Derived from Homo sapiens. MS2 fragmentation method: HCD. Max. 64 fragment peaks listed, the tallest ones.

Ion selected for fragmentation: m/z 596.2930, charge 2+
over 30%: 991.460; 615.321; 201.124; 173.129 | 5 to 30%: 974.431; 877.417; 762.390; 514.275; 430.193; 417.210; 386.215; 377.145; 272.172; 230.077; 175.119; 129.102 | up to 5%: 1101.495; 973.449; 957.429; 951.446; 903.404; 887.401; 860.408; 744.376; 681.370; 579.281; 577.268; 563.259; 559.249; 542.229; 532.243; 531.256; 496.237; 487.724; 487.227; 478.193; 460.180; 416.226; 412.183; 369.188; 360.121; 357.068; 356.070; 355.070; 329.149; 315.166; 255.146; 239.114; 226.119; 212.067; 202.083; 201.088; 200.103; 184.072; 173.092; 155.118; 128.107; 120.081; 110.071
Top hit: TVNDFTQNPR (99%)
Modifications: none
Elemental formula: C50H78N16O18
Calculated mass: 1190.5680 Da
Matched intensity: 81%
Neutral mass: 1190.571 Da
Residues the ladder does not order: T1-V2
Fragment assignments:
120.081 → immonium F
173.129 → a2
175.119 → y1
201.124 → b2
202.083 → int. ND-CO
230.077 → int. ND
255.146 → y2-NH3
272.172 → y2
315.166 → b3
329.149 → int. VND
369.188 → y3-NH3
377.145 → int. NDF
386.215 → y3
412.183 → b4-H2O
430.193 → b4
478.193 → int. NDFT
487.227 → y8-H2O 2+
487.724 → y8-NH3 2+
496.237 → y8 2+
514.275 → y4
559.249 → b5-H2O
577.268 → b5
615.321 → y5
744.376 → y6-H2O
762.390 → y6
877.417 → y7
973.449 → y8-H2O
974.431 → y8-NH3
991.460 → y8